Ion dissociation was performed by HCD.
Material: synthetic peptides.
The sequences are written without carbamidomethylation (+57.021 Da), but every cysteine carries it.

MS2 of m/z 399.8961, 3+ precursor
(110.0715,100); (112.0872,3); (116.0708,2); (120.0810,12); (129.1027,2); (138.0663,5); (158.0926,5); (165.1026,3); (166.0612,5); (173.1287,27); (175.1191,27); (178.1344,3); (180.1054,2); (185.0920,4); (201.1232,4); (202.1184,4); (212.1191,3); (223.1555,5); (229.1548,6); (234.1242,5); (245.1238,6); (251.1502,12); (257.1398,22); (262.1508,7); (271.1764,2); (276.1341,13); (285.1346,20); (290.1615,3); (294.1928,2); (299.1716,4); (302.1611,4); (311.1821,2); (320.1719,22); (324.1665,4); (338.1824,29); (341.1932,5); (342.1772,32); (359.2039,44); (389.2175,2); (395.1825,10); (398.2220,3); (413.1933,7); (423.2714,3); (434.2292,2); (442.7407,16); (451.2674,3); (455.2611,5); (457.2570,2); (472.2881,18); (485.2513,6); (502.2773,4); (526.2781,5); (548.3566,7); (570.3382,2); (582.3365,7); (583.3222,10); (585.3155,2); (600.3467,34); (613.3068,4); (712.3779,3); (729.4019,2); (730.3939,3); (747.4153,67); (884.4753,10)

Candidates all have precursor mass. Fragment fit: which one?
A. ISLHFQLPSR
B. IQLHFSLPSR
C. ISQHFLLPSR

Answer: A
Matching the b and y ions to the spectrum gives 11 for A, 5 for B and 7 for C.

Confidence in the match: confident
Peak assignments:
110.0715: immonium H
747.4153: y6
359.2039: y3
600.3467: y5
342.1772: y3-NH3
338.1824: internal SLH
175.1191: y1
173.1287: a2
257.1398: internal HF-CO
320.1719: internal SLH-H2O
285.1346: internal HF
472.2881: y4
442.7407: y7(2+)
276.1341: internal FQ
120.0810: immonium F
251.1502: internal LH
884.4753: y7
583.3222: y5-NH3
262.1508: y2
582.3365: y5-H2O
413.1933: internal HFQ
245.1238: y2-NH3
485.2513: internal SLHF
341.1932: y3-H2O
455.2611: y4-NH3
158.0926: y1-NH3
223.1555: internal LH-CO
526.2781: internal LHFQ
185.0920: internal PS
201.1232: b2
730.3939: y6-NH3
451.2674: b4
398.2220: internal LHF
112.0872: immonium R-NH3
423.2714: a4
389.2175: internal FQL
180.1054: y3(2+)
729.4019: y6-H2O
434.2292: y7-NH3(2+)